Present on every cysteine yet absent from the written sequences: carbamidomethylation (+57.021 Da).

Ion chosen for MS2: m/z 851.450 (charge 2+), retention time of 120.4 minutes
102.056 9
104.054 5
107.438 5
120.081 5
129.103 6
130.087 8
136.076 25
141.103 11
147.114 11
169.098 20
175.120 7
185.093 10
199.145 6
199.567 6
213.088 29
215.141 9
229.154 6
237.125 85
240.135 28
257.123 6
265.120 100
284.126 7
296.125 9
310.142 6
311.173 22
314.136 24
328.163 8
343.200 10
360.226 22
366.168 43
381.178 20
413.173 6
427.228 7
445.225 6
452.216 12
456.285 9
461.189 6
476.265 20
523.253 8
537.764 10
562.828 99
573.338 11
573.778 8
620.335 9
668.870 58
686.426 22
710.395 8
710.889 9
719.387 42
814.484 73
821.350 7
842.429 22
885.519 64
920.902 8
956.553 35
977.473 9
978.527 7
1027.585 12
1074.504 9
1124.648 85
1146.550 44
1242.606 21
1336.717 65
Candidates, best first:
1) TYTPDPAAAGALNVNVK, 0.99
Mods: none
Formula: C75H120N20O25
Calculated mass: 1700.8733 Da
Explained intensity: 81%
Bonds covered: 12 of 16
From protein: Nuclear factor of activated T-cells 5 (NFAT5, O94916)
Position in protein: 540-556
Taxon: Homo sapiens
Neutral mass: 1700.885 Da
Peak identities: {"129.103": "y1-H2O", "130.087": "y1-NH3", "136.076": "imm. Y", "141.103": "internal PA-CO", "147.114": "y1", "169.098": "internal PA", "185.093": "internal PD-CO", "213.088": "internal PD", "229.154": "y2-NH3", "237.125": "a2", "240.135": "internal PAA", "265.120": "b2", "284.126": "internal DPA", "296.125": "internal TPD-H2O", "310.142": "internal PDP", "311.173": "internal PAAA", "314.136": "internal TPD", "328.163": "internal NVN", "343.200": "y3-NH3", "360.226": "y3", "366.168": "b3", "381.178": "internal PDPA", "452.216": "internal PDPAA", "523.253": "internal PDPAAA", "562.828": "y12²⁺", "573.338": "y5", "620.335": "y13²⁺", "668.870": "y14²⁺", "686.426": "y6", "710.395": "y15-H2O²⁺", "719.387": "y15²⁺", "814.484": "y8", "885.519": "y9", "956.553": "y10", "1027.585": "y11", "1124.648": "y12", "1336.717": "y14"}

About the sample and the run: The sample was sourced from Homo sapiens. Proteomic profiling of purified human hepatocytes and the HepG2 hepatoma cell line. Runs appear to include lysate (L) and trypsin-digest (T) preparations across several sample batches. The sample: method: Q Exactive, LC-MS/MS. Which fragmentation method? HCD.